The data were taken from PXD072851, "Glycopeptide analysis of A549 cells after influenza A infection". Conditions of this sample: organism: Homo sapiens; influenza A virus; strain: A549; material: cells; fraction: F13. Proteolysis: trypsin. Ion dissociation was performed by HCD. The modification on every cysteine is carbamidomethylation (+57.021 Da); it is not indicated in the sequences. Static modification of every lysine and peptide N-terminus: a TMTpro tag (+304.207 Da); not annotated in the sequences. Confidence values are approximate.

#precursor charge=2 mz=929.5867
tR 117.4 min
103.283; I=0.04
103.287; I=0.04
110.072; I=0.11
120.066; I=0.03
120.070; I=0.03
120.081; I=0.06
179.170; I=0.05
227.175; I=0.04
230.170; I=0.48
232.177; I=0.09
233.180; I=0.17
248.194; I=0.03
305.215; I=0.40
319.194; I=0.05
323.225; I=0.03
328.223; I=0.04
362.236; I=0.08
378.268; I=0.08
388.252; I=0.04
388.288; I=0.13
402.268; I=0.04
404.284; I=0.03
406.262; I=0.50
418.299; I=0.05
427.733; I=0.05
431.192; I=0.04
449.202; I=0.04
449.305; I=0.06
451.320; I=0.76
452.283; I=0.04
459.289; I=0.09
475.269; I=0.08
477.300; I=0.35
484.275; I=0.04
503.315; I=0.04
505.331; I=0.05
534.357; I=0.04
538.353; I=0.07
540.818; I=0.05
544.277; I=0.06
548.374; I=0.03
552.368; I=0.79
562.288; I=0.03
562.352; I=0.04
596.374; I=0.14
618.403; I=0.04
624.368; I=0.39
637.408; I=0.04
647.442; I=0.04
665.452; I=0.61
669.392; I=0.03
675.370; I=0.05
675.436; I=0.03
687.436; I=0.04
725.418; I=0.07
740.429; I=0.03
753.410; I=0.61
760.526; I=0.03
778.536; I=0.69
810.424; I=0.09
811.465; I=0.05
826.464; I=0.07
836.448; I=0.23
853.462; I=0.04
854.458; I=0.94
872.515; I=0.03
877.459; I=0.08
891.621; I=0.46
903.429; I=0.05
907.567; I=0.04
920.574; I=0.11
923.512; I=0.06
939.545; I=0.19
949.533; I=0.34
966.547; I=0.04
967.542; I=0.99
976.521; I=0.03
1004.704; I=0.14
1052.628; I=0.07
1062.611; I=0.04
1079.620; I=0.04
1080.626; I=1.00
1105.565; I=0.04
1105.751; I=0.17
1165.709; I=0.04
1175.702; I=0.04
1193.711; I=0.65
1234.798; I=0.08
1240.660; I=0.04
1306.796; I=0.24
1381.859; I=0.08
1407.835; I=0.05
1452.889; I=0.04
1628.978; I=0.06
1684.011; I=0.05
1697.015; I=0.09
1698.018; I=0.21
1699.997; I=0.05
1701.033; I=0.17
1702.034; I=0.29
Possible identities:
- TAFETIILLTK, probability 0.99
Precursor mass error: +6.2 ppm
Share of listed intensity explained: 75%
Taxon: Homo sapiens
Measured neutral mass: 1857.159 Da
What each peak is:
  120.081 immonium F
  227.175 internal II
  305.215 intact tag
  328.223 internal TII
  378.268 a1
  406.262 b1
  449.202 internal AFET
  449.305 a2
  451.320 y1
  459.289 b2-H2O
  477.300 b2
  534.357 y2-H2O
  552.368 y2
  596.374 a3
  624.368 b3
  647.442 y3-H2O
  665.452 y3
  725.418 a4
  753.410 b4
  760.526 y4-H2O
  778.536 y4
  826.464 a5
  836.448 b5-H2O
  854.458 b5
  891.621 y5
  920.574 precursor-H2O++
  939.545 a6
  949.533 b6-H2O
  967.542 b6
  1004.704 y6
  1052.628 a7
  1062.611 b7-H2O
  1080.626 b7
  1105.751 y7
  1165.709 a8
  1175.702 b8-H2O
  1193.711 b8
  1234.798 y8
  1306.796 b9
  1381.859 y9
  1407.835 b10
  1452.889 y10